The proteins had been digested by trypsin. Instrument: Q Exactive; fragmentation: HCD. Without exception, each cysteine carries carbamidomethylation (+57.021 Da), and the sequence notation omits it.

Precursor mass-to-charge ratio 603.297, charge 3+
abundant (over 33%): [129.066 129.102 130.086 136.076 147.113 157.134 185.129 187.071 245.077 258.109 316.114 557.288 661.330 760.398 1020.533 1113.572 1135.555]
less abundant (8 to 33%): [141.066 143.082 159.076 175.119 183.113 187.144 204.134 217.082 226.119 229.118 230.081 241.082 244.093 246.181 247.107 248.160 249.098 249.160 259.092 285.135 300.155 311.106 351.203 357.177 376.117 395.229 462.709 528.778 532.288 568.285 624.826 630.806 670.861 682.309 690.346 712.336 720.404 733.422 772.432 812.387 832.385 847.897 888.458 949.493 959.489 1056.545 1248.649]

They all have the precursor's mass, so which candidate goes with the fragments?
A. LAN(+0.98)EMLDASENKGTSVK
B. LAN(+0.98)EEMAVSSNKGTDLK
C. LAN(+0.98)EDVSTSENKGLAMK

A
The b and y ion matches total 14 for A, 7 for B and 6 for C.

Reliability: 0.99
Fragment annotation:
129.102	y1-H2O
130.086	y1-NH3
147.113	y1
157.134	a2
185.129	b2
246.181	y2
300.155	b3
316.114	int AN(+0.98)E
376.117	int N(+0.98)EM
568.285	y11(2+)
624.826	y12(2+)
690.346	y13(2+)
733.422	y7
812.387	y15(2+)
847.897	y16(2+)
949.493	y9
1020.533	y10
1135.555	y11
1248.649	y12